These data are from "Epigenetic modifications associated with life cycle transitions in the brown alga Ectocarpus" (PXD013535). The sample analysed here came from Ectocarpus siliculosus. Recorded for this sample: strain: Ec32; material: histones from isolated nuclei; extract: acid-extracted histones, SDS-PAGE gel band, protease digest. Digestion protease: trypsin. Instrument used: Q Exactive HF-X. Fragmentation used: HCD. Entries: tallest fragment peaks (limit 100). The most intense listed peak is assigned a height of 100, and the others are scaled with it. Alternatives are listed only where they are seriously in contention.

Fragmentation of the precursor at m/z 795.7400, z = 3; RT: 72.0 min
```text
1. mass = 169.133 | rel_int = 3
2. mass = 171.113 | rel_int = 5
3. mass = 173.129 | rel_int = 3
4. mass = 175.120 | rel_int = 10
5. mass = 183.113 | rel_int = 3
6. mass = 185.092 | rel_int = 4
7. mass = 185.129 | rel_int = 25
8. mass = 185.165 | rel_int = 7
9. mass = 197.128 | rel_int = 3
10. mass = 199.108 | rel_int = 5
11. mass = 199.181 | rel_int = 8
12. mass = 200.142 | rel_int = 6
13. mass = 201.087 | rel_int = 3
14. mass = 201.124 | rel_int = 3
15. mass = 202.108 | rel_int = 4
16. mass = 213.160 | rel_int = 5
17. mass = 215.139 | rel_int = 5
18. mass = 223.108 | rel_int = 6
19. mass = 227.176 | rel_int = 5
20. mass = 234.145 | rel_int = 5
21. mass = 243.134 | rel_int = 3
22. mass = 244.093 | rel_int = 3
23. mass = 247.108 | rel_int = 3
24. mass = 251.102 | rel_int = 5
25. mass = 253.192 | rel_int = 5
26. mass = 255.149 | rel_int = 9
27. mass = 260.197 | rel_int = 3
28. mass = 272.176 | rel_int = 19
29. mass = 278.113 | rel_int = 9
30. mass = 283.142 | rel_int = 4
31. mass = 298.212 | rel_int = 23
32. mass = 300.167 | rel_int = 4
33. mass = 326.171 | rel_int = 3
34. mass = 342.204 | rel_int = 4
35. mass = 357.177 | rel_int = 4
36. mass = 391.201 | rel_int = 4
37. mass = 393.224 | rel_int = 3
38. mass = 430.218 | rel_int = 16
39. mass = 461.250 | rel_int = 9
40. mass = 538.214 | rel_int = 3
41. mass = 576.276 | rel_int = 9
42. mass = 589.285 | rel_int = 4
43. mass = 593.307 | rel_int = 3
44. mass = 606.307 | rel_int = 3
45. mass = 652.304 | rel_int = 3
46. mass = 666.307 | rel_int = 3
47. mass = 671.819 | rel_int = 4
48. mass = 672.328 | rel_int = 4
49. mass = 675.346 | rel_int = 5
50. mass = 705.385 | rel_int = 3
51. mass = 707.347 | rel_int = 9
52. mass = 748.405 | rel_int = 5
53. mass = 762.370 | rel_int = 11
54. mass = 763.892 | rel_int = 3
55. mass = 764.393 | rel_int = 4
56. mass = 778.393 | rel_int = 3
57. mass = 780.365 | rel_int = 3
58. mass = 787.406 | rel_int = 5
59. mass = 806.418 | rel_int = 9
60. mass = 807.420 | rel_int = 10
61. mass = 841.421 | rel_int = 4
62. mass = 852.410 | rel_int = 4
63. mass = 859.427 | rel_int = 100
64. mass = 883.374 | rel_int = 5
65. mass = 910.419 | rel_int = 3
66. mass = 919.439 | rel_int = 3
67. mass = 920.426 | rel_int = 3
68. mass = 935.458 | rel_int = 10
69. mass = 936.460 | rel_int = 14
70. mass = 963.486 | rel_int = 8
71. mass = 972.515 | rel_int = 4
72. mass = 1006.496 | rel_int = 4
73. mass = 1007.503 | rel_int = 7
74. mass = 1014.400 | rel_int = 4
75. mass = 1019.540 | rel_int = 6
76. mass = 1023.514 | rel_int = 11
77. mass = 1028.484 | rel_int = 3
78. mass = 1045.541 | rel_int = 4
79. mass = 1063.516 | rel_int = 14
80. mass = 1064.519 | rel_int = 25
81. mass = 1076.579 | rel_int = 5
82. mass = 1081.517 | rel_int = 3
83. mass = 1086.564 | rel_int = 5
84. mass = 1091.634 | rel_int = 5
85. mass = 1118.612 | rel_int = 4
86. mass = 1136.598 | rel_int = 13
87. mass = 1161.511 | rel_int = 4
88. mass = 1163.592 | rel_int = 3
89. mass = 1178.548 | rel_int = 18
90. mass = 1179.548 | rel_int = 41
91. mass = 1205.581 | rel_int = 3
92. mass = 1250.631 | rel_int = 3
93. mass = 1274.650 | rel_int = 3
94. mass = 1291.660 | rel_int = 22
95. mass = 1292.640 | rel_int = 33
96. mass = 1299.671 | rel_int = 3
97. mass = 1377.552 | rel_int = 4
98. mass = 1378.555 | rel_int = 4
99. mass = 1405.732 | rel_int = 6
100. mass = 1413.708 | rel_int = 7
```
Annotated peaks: y(1) (175.120) | y(5) (461.250) | y(6) (576.276) | y(7) (675.346) | y(8) (762.370) | y(9) (859.427) | y(9)++ (430.218) | y(10) (972.515) | y(11) (1086.564) | b(2) (251.102) | b(5) (538.214) | b(6) (666.307) | b(8) (910.419) | b(9) (1023.514) | b(10) (1136.598) | b(11) (1299.671) | b(12) (1413.708) | b(12)++ (707.347) | b(13)++ (763.892) | y(9)-H2O (841.421) | b(9)-NH3 (1006.496) | a(2) (223.108) | internal VDAA (357.177) | internal PFILYN (748.405) | b(13)++ isotope (764.393)
Putative peptide: YSSAEKPFILYNIPSVDAASGR (99%)
Modifications: none | Monoisotopic mass: 2384.2012 Da | Mass error: -1.3 ppm | Protein: Hypoxia-inducible factor 1 alpha inhibitor (Hypoxia-inducible factor asparagine hydroxylase) (Esi_0153_0005, D7FL26) | Location: 545-566 | Species: Ectocarpus siliculosus